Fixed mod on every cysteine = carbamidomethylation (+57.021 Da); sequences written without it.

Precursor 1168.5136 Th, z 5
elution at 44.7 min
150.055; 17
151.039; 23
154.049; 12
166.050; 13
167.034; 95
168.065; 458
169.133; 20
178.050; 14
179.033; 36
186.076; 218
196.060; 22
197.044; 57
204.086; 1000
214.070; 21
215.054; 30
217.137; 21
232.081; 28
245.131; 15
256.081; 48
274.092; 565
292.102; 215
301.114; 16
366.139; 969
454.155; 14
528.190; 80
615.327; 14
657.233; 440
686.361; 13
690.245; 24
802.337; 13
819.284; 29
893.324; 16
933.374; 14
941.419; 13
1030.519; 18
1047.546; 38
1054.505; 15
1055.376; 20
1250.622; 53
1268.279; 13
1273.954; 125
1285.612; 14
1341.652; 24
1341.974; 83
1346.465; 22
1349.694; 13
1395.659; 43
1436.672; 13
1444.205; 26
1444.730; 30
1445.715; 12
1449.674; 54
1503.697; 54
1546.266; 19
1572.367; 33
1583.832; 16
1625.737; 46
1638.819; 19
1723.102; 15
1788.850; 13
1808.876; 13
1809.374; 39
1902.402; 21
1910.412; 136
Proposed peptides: unknown
Observed mass: 5837.532 Da

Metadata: Tissue samples come in paired C and N pieces from nine donors (G2–G10), possibly cancer and adjacent normal tissue. Plasma and RB samples were processed in triplicate with additional pretreatment variants (SMSC, RPR). The enzyme used for digestion was trypsin. The peptide ions were fragmented by HCD.